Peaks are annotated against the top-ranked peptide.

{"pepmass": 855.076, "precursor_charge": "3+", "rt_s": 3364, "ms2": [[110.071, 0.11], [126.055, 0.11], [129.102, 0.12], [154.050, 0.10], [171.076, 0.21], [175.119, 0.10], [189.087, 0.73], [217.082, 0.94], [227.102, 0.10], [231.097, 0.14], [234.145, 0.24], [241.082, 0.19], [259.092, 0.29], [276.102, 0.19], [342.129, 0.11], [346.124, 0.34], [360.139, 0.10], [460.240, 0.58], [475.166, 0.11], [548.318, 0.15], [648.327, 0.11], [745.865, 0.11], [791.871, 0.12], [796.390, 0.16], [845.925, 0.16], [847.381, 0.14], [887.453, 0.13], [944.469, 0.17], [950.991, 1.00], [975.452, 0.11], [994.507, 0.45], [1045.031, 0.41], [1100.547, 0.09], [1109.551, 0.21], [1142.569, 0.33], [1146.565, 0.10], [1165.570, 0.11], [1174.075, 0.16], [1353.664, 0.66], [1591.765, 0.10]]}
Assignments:
y2 +SK	234.145
y4 +PE	460.240
y9	887.453
y10 +G	944.469
y12 +PT	1142.569
y14 +PN	1353.664
y15²⁺ +H	745.865
y16 +T	1591.765
y16²⁺	796.390
y17²⁺ +V	845.925
y19²⁺ +PL	950.991
y20²⁺ +S	994.507
y21²⁺ +T	1045.031
y22²⁺ +E	1109.551
y23²⁺ +E	1174.075
b2 +SE	217.082
b3 +E	346.124
b4 +E	475.166
y1-H2O	129.102
y22-H2O²⁺	1100.547
y23-NH3²⁺	1165.570
a2	189.087
int PE	227.102
int ET	231.097
int EE-H2O	241.082
int EE	259.092
int EET-H2O	342.129
int EET	360.139
int PLVTH	548.318
H immonium	110.071
Peptide matches:
  SEEETSPLVTHPNPTGPAASTPESK (0.99)
Modifications: none
Elemental formula: C108H171N29O43
Calculated monoisotopic mass: 2562.2086 Da
Intensity explained: 87%
Bonds covered: 14 of 24
Neutral mass: 2562.206 Da
Order not fixed by the main ion series: S1-E2, P7-L8, P12-N13, P14-T15, P17-T21, P22-E23, S24-K25

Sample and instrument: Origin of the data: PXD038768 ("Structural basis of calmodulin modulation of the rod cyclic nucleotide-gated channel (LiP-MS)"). The material is from Bos taurus. Recorded for this sample: material: rod outer segment membranes. The protease here was trypsin. These are HCD spectra acquired on Orbitrap Exploris 480.